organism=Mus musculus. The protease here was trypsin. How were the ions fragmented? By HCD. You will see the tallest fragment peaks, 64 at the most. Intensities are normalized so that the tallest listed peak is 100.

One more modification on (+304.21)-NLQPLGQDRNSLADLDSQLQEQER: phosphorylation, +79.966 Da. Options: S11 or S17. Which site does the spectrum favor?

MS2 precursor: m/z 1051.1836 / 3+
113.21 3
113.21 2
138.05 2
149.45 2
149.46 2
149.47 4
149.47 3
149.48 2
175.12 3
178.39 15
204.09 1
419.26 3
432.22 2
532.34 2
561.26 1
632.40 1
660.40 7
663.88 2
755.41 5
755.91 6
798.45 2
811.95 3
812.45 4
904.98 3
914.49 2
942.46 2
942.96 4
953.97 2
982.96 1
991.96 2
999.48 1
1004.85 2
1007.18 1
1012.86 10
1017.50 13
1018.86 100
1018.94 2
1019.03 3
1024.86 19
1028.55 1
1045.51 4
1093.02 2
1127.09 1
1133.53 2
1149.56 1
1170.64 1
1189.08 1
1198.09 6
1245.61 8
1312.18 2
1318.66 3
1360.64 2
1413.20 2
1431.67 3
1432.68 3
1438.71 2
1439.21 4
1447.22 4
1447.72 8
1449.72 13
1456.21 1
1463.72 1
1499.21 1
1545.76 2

With the modification on S11 there is a fit to y8 at 1017.50, y10 at 1245.61 and y12 at 1431.67; with it on S17 there is not. The site turns out to be S11: (+304.21)-NLQPLGQDRNS(+79.97)LADLDSQLQEQER.

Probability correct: 99%
Fragment matches:
175.12 → y1
432.22 → y3
561.26 → y4
1017.50 → y8
1245.61 → y10
1360.64 → y11
1431.67 → y12
419.26 → b1
532.34 → b2
660.40 → b3
1170.64 → b8
663.88 → b9++
953.97 → b14++
999.48 → y8-H2O
942.46 → y16-H3PO4++
755.41 → b11-H3PO4++
811.95 → b12-H3PO4++
904.98 → b14-H3PO4++
1019.03 → b16-H3PO4++
632.40 → a3
1045.51 → precursor-NH3+++
755.91 → b11-H3PO4++ 13C
812.45 → b12-H3PO4++ 13C
942.96 → y16-H3PO4++ 13C
1432.68 → y12 13C